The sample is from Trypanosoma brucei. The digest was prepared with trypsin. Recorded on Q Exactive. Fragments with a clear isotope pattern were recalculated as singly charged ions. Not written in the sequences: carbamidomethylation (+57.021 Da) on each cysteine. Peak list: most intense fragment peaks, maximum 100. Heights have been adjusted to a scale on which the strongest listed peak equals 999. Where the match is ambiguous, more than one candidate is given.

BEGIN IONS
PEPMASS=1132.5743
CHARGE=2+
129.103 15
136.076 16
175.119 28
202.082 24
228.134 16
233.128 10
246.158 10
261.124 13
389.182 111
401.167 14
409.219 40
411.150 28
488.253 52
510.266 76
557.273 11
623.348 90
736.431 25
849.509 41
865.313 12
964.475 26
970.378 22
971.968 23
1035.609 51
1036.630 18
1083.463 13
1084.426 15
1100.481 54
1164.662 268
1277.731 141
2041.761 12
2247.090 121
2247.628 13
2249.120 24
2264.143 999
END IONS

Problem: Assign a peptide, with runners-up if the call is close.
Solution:
- (-17.03)-QESTSNDNKIESVLLLTYAR (confidence 99%)

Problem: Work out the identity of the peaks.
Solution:
* 175.119 = y1 +R
* 246.158 = y2 +A
* 409.219 = y3 +Y
* 510.266 = y4 +T
* 623.348 = y5 +L
* 736.431 = y6 +L
* 849.509 = y7 +L
* 1035.609 = y9 +SV
* 1164.662 = y10 +E
* 1277.731 = y11 +I
* 1100.481 = b10
* 411.150 = b4-18
* 970.378 = b9-17
* 1083.463 = b10-17
* 2264.143 = precursor
* 136.076 = immonium Y

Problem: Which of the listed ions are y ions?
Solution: y1, y2, y3, y4, y5, y6, y7, y9, y10 and y11.

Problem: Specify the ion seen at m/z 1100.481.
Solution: The identity of the m/z 1100.481 peak is b10: the first 10 residues (QESTSNDNKI), charge 1+.